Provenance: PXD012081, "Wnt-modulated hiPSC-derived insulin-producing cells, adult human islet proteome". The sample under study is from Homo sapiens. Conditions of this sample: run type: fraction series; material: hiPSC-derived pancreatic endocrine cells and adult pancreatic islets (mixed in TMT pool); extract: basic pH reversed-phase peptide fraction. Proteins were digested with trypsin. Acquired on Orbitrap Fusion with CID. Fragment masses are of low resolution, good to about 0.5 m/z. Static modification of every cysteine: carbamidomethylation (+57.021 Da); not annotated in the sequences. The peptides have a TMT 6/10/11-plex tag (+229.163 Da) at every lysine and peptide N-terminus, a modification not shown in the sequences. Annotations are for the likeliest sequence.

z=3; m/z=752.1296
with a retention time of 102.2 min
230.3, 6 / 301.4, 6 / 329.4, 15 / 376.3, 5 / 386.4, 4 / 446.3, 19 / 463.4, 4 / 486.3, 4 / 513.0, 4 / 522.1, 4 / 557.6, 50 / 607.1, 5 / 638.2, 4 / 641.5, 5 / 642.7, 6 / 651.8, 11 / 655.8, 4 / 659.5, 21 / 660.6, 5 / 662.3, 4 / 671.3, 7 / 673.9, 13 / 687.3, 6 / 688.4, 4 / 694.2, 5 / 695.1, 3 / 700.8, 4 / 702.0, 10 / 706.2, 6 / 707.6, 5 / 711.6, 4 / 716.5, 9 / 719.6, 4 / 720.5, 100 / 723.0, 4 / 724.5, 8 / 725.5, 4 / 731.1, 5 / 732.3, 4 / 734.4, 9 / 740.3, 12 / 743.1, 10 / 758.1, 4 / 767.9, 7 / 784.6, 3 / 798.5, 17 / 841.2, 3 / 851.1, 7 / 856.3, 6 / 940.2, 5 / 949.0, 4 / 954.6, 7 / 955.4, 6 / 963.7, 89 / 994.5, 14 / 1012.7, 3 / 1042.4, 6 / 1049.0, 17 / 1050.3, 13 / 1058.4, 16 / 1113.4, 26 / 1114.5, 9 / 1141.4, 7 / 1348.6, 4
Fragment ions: 376.3 y1 +K; 659.5 y4 +PVS; 1113.4 y6 +PK; 557.6 y6^2+; 607.1 y7^2+ +V; 707.6 y9^2+ +NS; 758.1 y10^2+ +T; 851.1 y12^2+ +SV; 963.7 y14^2+ +PQ; 740.3 b5; 841.2 b6 +T; 1042.4 b8 +NS; 1141.4 b9 +V; 940.2 b14^2+; 798.5 b11^2+ or y11-H2O^2+; 660.6 y4 M+1; 1114.5 y6 M+1
Candidates:
  VPQSVTNSVPKPVSK - near certain
Modifications: only the fixed ones; Monoisotopic mass: 2253.3665 Da; Mass error: +0.2 ppm; Backbone bonds with an ion: 8 of 14; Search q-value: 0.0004; Taxon: Homo sapiens; Residues whose order the peaks leave open: P2-Q3, S4-V5, N7-S8, P10-K11, P12-S14